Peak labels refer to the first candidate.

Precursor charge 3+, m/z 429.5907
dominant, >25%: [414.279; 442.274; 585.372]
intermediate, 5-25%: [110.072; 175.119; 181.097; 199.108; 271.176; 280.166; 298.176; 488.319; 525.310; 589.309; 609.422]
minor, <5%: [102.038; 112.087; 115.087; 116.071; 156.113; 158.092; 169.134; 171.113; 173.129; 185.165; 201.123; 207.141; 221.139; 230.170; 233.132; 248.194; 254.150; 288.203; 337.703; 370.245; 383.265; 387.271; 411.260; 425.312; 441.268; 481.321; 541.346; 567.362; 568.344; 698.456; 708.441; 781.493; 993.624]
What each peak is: 175.119: y(1) +R, 288.203: y(2) +L, 387.271: y(3) +V, 488.319: y(4) +T, 585.372: y(5) +P, 698.456: y(6) +L, 442.274: b(1) +[TMTpro]-H, 589.309: b(2) +M[Oxidation], 158.092: y(1)-NH3, 271.176: y(2)-NH3, 370.245: y(3)-NH3, 567.362: y(5)-H2O, 568.344: y(5)-NH3, 781.493: y(7)-CH4SO, 525.310: b(2)-CH4SO, 414.279: a(1), 171.113: internal PT-CO, 173.129: internal TV-CO, 181.097: internal PT-H2O, 199.108: internal PT, 201.123: internal TV, 280.166: internal PTV-H2O, 298.176: internal PTV, 411.260: internal LPTV, 110.072: imm. H, 112.087: imm. R-NH3
Sequences that fit: {"[TMTpro]-HM[Oxidation]LPTVLR": 0.99}
Elemental formula: C51[13C]7H100N14[15N]2O14S
Monoisotopic mass: 1285.7501 Da
Matched intensity: 88%
Bond coverage: 7 of 7
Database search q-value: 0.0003
Residues whose order the peaks leave open: none

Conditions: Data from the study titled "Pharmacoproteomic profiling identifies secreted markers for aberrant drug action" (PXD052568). The sample derives from Homo sapiens. Experimental condition: strain: HepaRG. Proteins were cut into peptides with trypsin.